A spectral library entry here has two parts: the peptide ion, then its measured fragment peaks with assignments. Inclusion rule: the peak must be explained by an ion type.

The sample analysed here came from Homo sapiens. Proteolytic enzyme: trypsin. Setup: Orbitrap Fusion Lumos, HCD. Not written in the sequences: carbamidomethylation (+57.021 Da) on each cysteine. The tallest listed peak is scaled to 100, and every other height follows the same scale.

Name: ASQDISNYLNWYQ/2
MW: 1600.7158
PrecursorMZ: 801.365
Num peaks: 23
101.071 31 imm. Q
130.050 49 y1-NH3
136.076 69 imm. Y
147.076 100 y1
159.076 22 b2
159.092 53 imm. W
293.113 13 y2-NH3
310.140 93 y2
331.125 18 SQD internal
357.177 7 QDI internal
365.146 14 SNY internal
391.198 10 NYL internal
402.162 44 b4
414.214 12 LNW internal
464.193 16 NWY internal
479.193 9 y3-NH3
487.251 13 a5
496.219 12 y3
515.246 12 b5
577.278 10 YLNW internal
879.383 17 b8
1106.510 9 b10
1292.589 11 b11
Estimated confidence: 0.99

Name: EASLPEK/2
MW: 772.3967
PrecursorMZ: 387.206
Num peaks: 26
70.065 23 imm. P
84.045 14 imm. E-H2O
84.081 35 imm. K-NH3
86.097 96 imm. L/I
101.108 2 imm. K
102.055 22 a1
129.103 39 y1-H2O
130.087 26 y1-NH3
147.113 49 y1
159.076 2 AS internal
173.092 25 a2
173.129 26 SL-CO internal
183.077 12 b2-H2O
183.113 2 SL-H2O internal
199.108 17 PE-CO internal
201.087 4 b2
201.124 5 SL internal
227.103 30 PE internal
258.145 14 y2-H2O
270.109 6 b3-H2O
276.156 16 y2
355.198 7 y3-H2O
373.209 100 y3
486.292 6 y4
573.323 11 y5
644.361 2 y6
Estimated confidence: 0.99